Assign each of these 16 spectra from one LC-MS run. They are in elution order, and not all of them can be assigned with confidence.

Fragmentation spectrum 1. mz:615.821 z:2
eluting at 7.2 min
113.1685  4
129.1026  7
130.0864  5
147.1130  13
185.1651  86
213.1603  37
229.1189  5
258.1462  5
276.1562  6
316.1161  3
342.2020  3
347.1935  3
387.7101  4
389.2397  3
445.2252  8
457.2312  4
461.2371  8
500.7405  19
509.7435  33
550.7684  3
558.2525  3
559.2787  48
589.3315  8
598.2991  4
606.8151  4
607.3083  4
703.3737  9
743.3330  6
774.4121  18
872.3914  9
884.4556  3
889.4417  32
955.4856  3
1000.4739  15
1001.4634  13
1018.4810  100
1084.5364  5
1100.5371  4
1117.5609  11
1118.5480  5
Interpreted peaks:
147.1130  y1 +K
276.1562  y2 +E
347.1935  y3 +A
461.2371  y4 +N
589.3315  y5 +K
703.3737  y6 +N
774.4121  y7 +A
387.7101  y7^2
889.4417  y8 +D
445.2252  y8^2
1018.4810  y9 +E
509.7435  y9^2
1117.5609  y10 +V
559.2787  y10^2
213.1603  b2 +IV
342.2020  b3 +E
457.2312  b4 +D
884.4556  b8
955.4856  b9 +A
1084.5364  b10 +E
129.1026  y1-H2O
130.0864  y1-NH3
258.1462  y2-H2O
1000.4739  y9-H2O
1001.4634  y9-NH3
500.7405  y9-H2O^2
550.7684  y10-NH3^2
185.1651  a2
606.8151  parent-H2O^2
607.3083  parent-NH3^2
229.1189  internal VE
316.1161  internal EDA
First choice: IVEDANKNAEK
Confidence in the match: 0.99
Chemical formula: C51H87N15O20; Monoisotopic mass: 1229.6252 Da; Bond coverage: 10 of 10; Order not fixed by the main ion series: none

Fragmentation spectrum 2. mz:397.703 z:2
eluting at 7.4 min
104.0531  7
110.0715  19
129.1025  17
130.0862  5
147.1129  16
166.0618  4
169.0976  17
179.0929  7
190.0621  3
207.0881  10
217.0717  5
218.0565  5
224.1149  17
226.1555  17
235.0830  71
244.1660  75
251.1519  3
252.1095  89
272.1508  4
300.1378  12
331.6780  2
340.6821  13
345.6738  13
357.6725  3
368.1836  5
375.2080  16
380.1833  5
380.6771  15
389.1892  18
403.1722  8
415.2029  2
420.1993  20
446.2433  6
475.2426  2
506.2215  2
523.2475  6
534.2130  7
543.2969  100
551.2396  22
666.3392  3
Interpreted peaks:
147.1129  y1 +K
244.1660  y2 +P
375.2080  y3 +M
446.2433  y4 +A
543.2969  y5 +P
272.1508  y5^2
340.6821  y6^2 +H
252.1095  b2 +NH
420.1993  b4 +PA
551.2396  b5 +M
129.1025  y1-H2O
130.0862  y1-NH3
226.1555  y2-H2O
235.0830  b2-NH3
403.1722  b4-NH3
534.2130  b5-NH3
224.1149  a2
523.2475  a5
389.1892  parent-NH3^2
169.0976  internal PA
300.1378  internal PAM
104.0531  immonium M
110.0715  immonium H
First choice: NHPAMPK
Confidence in the match: 0.99
Chemical formula: C34H55N11O9S; Monoisotopic mass: 793.3905 Da; Bond coverage: 6 of 6; Order not fixed by the main ion series: none

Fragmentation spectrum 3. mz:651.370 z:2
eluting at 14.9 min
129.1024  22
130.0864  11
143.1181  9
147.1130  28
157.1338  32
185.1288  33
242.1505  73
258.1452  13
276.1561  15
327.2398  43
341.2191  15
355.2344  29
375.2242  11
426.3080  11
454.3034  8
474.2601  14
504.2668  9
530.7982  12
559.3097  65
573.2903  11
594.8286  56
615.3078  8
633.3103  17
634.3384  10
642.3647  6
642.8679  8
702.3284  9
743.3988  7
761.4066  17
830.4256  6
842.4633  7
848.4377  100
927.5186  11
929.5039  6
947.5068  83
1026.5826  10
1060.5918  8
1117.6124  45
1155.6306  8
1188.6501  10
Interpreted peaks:
147.1130  y1 +K
276.1561  y2 +E
375.2242  y3 +V
504.2668  y4 +E
633.3103  y5 +E
761.4066  y6 +K
848.4377  y7 +S
947.5068  y8 +V
474.2601  y8^2
1060.5918  y9 +L
530.7982  y9^2
1117.6124  y10 +G
559.3097  y10^2
1188.6501  y11 +A
594.8286  y11^2
185.1288  b2 +LA
242.1505  b3 +G
355.2344  b4 +L
454.3034  b5 +V
927.5186  b9
1026.5826  b10 +V
1155.6306  b11 +E
129.1024  y1-H2O
130.0864  y1-NH3
258.1452  y2-H2O
743.3988  y6-H2O
830.4256  y7-H2O
929.5039  y8-H2O
157.1338  a2
327.2398  a4
426.3080  a5
642.3647  parent-H2O^2
341.2191  internal AGLV
642.8679  parent-H2O^2+i
First choice: LAGLVSKEEVEK
Confidence in the match: 0.50
Next best: LAGIVSKEEVEK (0.50)
I/L variants: identical fragment masses.

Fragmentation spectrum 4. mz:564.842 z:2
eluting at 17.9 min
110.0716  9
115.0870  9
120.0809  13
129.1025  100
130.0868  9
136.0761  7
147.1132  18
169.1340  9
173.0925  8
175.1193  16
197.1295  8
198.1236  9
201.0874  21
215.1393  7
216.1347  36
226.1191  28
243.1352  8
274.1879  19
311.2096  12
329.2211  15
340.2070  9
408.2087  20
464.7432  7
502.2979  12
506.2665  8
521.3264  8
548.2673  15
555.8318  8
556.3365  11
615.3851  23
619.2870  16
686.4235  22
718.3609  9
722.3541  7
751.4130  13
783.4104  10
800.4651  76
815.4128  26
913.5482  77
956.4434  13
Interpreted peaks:
175.1193  y1 +R
274.1879  y2 +V
502.2979  y4 +VE
615.3851  y5 +I
686.4235  y6 +A
800.4651  y7 +N
913.5482  y8 +I
521.3264  y9^2 +K
216.1347  b2 +SK
329.2211  b3 +I
198.1236  b2-H2O
311.2096  b3-H2O
555.8318  parent-H2O^2
First choice: SKINAIVEVR
Confidence in the match: 0.99
Chemical formula: C49H89N15O15; Monoisotopic mass: 1127.6663 Da; Bond coverage: 8 of 9; Order not fixed by the main ion series: V7-E8

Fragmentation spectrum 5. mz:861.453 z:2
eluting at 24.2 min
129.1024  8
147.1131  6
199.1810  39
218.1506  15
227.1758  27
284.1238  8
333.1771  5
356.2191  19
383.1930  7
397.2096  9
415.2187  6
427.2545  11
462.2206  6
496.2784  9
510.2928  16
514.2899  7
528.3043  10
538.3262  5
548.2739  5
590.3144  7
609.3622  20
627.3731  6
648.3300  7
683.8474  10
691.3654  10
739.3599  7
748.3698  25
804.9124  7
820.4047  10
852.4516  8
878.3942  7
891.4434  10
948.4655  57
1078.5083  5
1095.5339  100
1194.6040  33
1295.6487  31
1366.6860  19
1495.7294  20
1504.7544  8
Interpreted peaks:
147.1131  y1 +K
218.1506  y2 +A
333.1771  y3 +D
462.2206  y4 +E
590.3144  y5 +K
691.3654  y6 +T
820.4047  y7 +E
891.4434  y8 +A
948.4655  y9 +G
1095.5339  y10 +F
548.2739  y10^2
1194.6040  y11 +V
1295.6487  y12 +T
648.3300  y12^2
1366.6860  y13 +A
683.8474  y13^2
1495.7294  y14 +E
748.3698  y14^2
804.9124  y15^2 +I
227.1758  b2 +LI
356.2191  b3 +E
427.2545  b4 +A
528.3043  b5 +T
627.3731  b6 +V
1504.7544  b14
129.1024  y1-H2O
1078.5083  y10-NH3
739.3599  y14-H2O^2
510.2928  b5-H2O
609.3622  b6-H2O
199.1810  a2
852.4516  parent-H2O^2
415.2187  internal IEAT
First choice: LIEATVFGAETKEDAK
Confidence in the match: 0.99
Chemical formula: C76H124N18O27; Monoisotopic mass: 1720.8883 Da; Bond coverage: 15 of 15; Order not fixed by the main ion series: none

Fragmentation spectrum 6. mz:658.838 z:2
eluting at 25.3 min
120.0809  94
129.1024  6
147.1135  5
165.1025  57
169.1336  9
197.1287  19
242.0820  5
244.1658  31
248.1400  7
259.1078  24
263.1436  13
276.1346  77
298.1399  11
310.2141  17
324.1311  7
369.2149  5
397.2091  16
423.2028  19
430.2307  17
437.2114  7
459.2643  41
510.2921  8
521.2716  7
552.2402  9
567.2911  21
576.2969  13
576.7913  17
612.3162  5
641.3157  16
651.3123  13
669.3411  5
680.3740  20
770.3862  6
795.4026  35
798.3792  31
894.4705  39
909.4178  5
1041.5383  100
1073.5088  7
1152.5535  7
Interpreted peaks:
147.1135  y1 +K
244.1658  y2 +P
430.2307  y4 +GE
567.2911  y5 +H
680.3740  y6 +I
795.4026  y7 +D
894.4705  y8 +V
1041.5383  y9 +F
521.2716  y9^2
276.1346  b2 +FQ
423.2028  b3 +F
1073.5088  b9
129.1024  y1-H2O
576.2969  y10-H2O^2
576.7913  y10-NH3^2
259.1078  b2-NH3
1152.5535  b10-H2O
248.1400  a2
324.1311  internal HGE
120.0809  immonium F
First choice: FQFVDIHGEPK
Confidence in the match: 0.99
Chemical formula: C62H89N15O17; Monoisotopic mass: 1315.6561 Da; Bond coverage: 8 of 10; Order not fixed by the main ion series: F1-Q2, G8-E9

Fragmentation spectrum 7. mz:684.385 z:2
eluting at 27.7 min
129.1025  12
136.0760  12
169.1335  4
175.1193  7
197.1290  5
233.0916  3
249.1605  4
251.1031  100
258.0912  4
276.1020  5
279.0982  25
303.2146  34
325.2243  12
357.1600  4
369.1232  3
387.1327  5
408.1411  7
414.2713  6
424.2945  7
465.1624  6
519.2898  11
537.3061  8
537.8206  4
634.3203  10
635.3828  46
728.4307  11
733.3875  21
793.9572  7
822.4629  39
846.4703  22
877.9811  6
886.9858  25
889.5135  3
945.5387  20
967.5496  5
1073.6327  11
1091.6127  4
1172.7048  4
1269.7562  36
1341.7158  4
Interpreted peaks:
414.2713  y4
889.5135  y9
1091.6127  y11 +TT
129.1025  y1-H2O
537.3061  y11-H2O^2
249.1605  a2
136.0760  immonium Y
First choice: IYTTGVVGYPGLK
Confidence in the match: 0.45
Next best: IYTTGVVGYPGIK (0.45)
I/L variants: identical fragment masses.
Looks chimeric with: DYEGMSVPVKVIVDTDKR, 3+, precursor 684.35. Ions: y1 175.1193, b2 279.0982, y2 303.2146, b3 408.1411, b4 465.1624, y4 519.2898, y6 733.3875, y7 846.4703, y8 945.5387, y9 1073.6327, y10 1172.7048, y11 1269.7562

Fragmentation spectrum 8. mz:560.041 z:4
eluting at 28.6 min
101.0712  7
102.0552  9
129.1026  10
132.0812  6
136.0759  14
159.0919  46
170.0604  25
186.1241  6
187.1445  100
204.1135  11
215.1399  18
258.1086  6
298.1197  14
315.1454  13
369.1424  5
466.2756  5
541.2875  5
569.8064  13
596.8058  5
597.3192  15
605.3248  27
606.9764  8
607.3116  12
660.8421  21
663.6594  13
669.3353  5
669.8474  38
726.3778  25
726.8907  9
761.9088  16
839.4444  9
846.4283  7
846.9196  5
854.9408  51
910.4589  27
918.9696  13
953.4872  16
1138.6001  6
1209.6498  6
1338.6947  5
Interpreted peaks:
466.2756  y3 +YRK
597.3192  y4 +M
839.4444  y6 +LE
953.4872  y7 +N
1138.6001  y9 +GK
569.8064  y9^2
1209.6498  y10 +A
605.3248  y10^2
1338.6947  y11 +E
669.8474  y11^2
761.9088  y13^2 +AI
854.9408  y15^2 +GE
918.9696  y16^2 +Q
215.1399  b2 +TI
129.1026  y1-H2O
596.8058  y10-NH3^2
660.8421  y11-H2O^2
846.4283  y15-NH3^2
910.4589  y16-NH3^2
187.1445  a2
186.1241  internal GK
258.1086  internal GEA
315.1454  internal WQ
101.0712  immonium Q
102.0552  immonium E
136.0759  immonium Y
159.0919  immonium W
First choice: TIWQGEAIEAGKNLEMYRK
Confidence in the match: 0.99
Chemical formula: C99H157N27O30S; Monoisotopic mass: 2236.1310 Da; Bond coverage: 11 of 18; Order not fixed by the main ion series: T1-I2, G5-E6, A7-I8, G11-K12, L14-E15, Y17-K19

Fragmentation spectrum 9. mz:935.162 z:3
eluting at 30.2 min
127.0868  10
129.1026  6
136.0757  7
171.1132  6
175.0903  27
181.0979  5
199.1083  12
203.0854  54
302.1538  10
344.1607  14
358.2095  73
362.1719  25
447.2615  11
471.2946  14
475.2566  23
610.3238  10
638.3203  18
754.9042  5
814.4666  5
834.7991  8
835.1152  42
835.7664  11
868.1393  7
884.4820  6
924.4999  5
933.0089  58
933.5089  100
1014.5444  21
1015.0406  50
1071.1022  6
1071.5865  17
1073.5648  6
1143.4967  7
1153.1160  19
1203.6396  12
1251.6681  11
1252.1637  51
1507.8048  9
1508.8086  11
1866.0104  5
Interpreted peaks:
358.2095  y4
471.2946  y5 +L
814.4666  y8 +ETI
884.4820  y16^2
933.0089  y17^2 +P
1014.5444  y18^2 +Y
1251.6681  y22^2
203.0854  b2 +AM
302.1538  b3 +V
129.1026  y1-H2O
924.4999  y17-NH3^2
175.0903  a2
344.1607  internal PTY-H2O
362.1719  internal PTY
475.2566  internal PTYI
638.3203  internal PTYIY
136.0757  immonium Y
933.5089  y17^2+i
1015.0406  y18^2+i
First choice: AMVPTYIYPPDNKKEEIETILPGGK
Confidence in the match: 0.90
Chemical formula: C128H203N29O39S; Monoisotopic mass: 2802.4514 Da; Bond coverage: 8 of 24; Order not fixed by the main ion series: A1-M2, P4-I7, P10-I17, E18-I20, P22-K25

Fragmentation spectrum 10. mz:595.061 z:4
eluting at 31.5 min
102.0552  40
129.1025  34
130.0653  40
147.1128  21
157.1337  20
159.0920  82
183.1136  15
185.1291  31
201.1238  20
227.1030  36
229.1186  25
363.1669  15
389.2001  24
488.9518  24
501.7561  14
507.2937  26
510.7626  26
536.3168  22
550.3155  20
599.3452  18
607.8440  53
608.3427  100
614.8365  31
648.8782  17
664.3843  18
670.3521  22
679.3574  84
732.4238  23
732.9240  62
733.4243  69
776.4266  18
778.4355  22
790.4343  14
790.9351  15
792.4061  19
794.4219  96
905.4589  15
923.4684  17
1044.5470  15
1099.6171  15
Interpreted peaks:
147.1128  y1 +K
507.2937  y4 +NFV
608.3427  y5 +T
794.4219  y6 +W
923.4684  y7 +E
510.7626  y8^2 +P
185.1291  b2 +LA
1099.6171  b10
550.3155  b10^2
614.8365  b11^2 +E
679.3574  b12^2 +E
792.4061  b14^2 +PE
129.1025  y1-H2O
389.2001  y6-NH3^2
905.4589  y7-H2O
501.7561  y8-H2O^2
670.3521  b12-H2O^2
157.1337  a2
201.1238  internal VE-CO
227.1030  internal EP
229.1186  internal VE
363.1669  internal TNF
102.0552  immonium E
159.0920  immonium W
First choice: LAEKLKEMGVEEPEWTNFVK
Confidence in the match: 0.90
Chemical formula: C108H169N25O33S; Monoisotopic mass: 2376.2035 Da; Bond coverage: 9 of 19; Order not fixed by the main ion series: L1-A2, E3-V10, N17-V19

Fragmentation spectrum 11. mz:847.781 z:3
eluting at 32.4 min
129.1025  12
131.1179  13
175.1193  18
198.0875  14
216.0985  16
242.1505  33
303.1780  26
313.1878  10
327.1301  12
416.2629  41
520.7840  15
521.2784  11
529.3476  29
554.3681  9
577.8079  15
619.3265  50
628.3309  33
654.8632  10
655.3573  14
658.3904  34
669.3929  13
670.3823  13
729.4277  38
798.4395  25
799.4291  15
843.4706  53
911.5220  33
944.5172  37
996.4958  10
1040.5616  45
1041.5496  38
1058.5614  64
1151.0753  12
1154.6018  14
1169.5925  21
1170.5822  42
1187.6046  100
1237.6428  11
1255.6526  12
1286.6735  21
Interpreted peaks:
175.1193  y1 +R
303.1780  y2 +Q
416.2629  y3 +I
529.3476  y4 +I
658.3904  y5 +E
729.4277  y6 +A
843.4706  y7 +N
944.5172  y8 +T
1058.5614  y9 +N
1187.6046  y10 +E
1286.6735  y11 +V
242.1505  b2 +LQ
313.1878  b3 +A
554.3681  b5 +KL
669.3929  b6 +D
798.4395  b7 +E
911.5220  b8 +I
1040.5616  b9 +E
520.7840  b9^2
1154.6018  b10 +N
577.8079  b10^2
1255.6526  b11 +T
628.3309  b11^2
1169.5925  y10-H2O
1170.5822  y10-NH3
1237.6428  b11-H2O
619.3265  b11-H2O^2
198.0875  internal NT-H2O
216.0985  internal NT
First choice: LQAKLDEIENTVENTNAEIIQR
Confidence in the match: 0.99
Chemical formula: C107H181N31O40; Monoisotopic mass: 2540.3082 Da; Bond coverage: 19 of 21; Order not fixed by the main ion series: L1-Q2, K4-L5

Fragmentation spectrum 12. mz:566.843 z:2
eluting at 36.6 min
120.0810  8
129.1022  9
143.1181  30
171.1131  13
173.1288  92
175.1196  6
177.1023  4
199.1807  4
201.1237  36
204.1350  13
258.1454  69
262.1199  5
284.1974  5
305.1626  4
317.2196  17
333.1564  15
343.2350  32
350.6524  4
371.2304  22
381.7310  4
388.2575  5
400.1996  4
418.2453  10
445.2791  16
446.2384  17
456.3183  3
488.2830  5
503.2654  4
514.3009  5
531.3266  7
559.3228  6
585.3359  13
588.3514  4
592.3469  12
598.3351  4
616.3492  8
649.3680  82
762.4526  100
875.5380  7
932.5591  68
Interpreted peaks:
204.1350  y2 +GK
317.2196  y3 +I
388.2575  y4 +A
445.2791  y5 +G
592.3469  y6 +F
649.3680  y7 +G
762.4526  y8 +I
381.7310  y8^2
875.5380  y9 +I
932.5591  y10 +G
201.1237  b2 +SL
258.1454  b3 +G
371.2304  b4 +I
129.1022  y1-H2O
173.1288  a2
343.2350  a4
143.1181  internal LG-CO
171.1131  internal LG
262.1199  internal GFG
284.1974  internal LGI
333.1564  internal GFGA
120.0810  immonium F
First choice: SLGIIGFGAIGK
Confidence in the match: 0.99
Chemical formula: C53H89N13O14; Monoisotopic mass: 1131.6652 Da; Bond coverage: 9 of 11; Order not fixed by the main ion series: S1-L2, G11-K12

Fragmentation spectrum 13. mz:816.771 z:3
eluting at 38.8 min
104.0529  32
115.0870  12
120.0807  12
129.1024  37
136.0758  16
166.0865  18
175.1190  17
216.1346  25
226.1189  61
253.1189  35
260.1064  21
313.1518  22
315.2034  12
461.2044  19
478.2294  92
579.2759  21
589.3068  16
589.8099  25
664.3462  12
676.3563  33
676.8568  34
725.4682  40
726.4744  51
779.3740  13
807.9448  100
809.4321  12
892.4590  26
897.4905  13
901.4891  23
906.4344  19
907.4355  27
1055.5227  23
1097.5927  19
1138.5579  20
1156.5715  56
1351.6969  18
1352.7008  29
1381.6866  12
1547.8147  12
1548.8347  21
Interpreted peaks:
897.4905  y7
1351.6969  y11
676.3563  y11^2
1547.8147  y13 +PV
260.1064  b3 +GAM
901.4891  b9
1097.5927  b11 +PV
129.1024  y1-H2O
589.3068  b12-NH3^2
104.0529  immonium M
676.8568  y11^2+i
1352.7008  y11+i
First choice: GAMVDVSKIPVPEDISLNHWLK
Confidence in the match: 0.60

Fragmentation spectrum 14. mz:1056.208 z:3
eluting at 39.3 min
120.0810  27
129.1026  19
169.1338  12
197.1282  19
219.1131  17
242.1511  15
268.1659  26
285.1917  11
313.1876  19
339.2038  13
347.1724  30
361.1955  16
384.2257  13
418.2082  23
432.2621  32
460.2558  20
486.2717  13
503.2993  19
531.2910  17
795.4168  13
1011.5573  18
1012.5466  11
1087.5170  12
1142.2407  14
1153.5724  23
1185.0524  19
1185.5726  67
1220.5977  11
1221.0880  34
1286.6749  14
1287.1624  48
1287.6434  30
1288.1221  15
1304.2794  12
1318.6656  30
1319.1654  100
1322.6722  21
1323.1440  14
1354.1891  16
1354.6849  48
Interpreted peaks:
795.4168  y7
1185.0524  y22^2
1220.5977  y23^2 +A
1318.6656  y25^2 +PV
1354.1891  y26^2 +A
219.1131  b2 +FA
347.1724  b4 +AG
460.2558  b5 +I
531.2910  b6 +A
432.2621  a5
503.2993  a6
242.1511  internal AGI
268.1659  internal APV
313.1876  internal AAGI
339.2038  internal GIAP
120.0810  immonium F
1354.6849  y26^2+i
First choice: FAAGIAPVAPVIGDDLKMM[Oxidation]GATNDMVLYGGR
Confidence in the match: 0.35
Next best: FAAGIAPVAPVIGDDLKM[Oxidation]MGATNDMVLYGGR (0.25)
The doubt is over which residue is modified.

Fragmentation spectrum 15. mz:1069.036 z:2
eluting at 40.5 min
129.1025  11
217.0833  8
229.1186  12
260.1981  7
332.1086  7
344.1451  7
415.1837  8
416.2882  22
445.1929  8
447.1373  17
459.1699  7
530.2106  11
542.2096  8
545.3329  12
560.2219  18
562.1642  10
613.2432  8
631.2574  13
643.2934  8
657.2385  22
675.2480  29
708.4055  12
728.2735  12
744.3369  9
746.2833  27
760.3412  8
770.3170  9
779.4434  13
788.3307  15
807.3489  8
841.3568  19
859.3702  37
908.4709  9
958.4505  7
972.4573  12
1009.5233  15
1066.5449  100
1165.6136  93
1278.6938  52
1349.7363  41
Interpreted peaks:
260.1981  y2 +IK
416.2882  y4 +GV
545.3329  y5 +E
908.4709  y8 +EAY
1009.5233  y9 +T
1066.5449  y10 +G
1165.6136  y11 +V
1278.6938  y12 +I
1349.7363  y13 +A
229.1186  b2 +LD
445.1929  b4 +TD
560.2219  b5 +D
675.2480  b6 +D
788.3307  b7 +L
859.3702  b8 +A
972.4573  b9 +I
129.1025  y1-H2O
542.2096  b5-H2O
657.2385  b6-H2O
770.3170  b7-H2O
841.3568  b8-H2O
760.3412  a7
217.0833  internal DT
332.1086  internal DTD
344.1451  internal DDL
415.1837  internal DDLA
447.1373  internal DTDD
459.1699  internal DDDL
First choice: LDTDDDLAIVGTEAYEGVIK
Confidence in the match: 0.99
Chemical formula: C93H149N21O36; Monoisotopic mass: 2136.0474 Da; Bond coverage: 13 of 19; Order not fixed by the main ion series: L1-D2, T3-D4, E13-Y15, G17-V18, I19-K20

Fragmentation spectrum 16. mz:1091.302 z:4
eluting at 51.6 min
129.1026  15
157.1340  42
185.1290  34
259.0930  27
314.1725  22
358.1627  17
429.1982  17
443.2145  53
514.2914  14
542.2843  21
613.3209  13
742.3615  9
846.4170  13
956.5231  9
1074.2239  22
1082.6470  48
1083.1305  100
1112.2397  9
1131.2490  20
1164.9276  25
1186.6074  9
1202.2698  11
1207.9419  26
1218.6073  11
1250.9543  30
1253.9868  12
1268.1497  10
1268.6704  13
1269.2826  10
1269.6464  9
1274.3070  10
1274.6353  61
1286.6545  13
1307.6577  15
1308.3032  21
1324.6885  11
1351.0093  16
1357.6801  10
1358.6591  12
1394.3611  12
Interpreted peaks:
1286.6545  y10
1357.6801  y11 +A
1274.3070  y34^3
185.1290  b2 +AI
314.1725  b3 +E
443.2145  b4 +E
542.2843  b5 +V
613.3209  b6 +A
742.3615  b7 +E
129.1026  y1-H2O
157.1340  a2
514.2914  a5
358.1627  internal EEV
429.1982  internal EEVA
First choice: AIEEVAEETGNPEFAKLVDYMDKGAAIIATEM[Oxidation]NPFKLYK
Confidence in the match: 0.60

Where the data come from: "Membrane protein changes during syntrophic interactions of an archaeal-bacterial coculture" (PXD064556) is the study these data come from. The study's record names Nitratidesulfovibrio vulgaris str. Hildenborough and Methanococcus maripaludis S2. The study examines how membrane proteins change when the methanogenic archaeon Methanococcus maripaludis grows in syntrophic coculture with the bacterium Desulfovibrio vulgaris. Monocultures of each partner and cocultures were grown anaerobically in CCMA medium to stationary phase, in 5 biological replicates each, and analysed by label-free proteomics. Experimental condition: treatment: monoculture; material: whole cells; medium: CCMA medium, anaerobic, 37 °C; time: stationary phase. The digest was prepared with trypsin. Spectra from Orbitrap Exploris 480, fragmentation method HCD.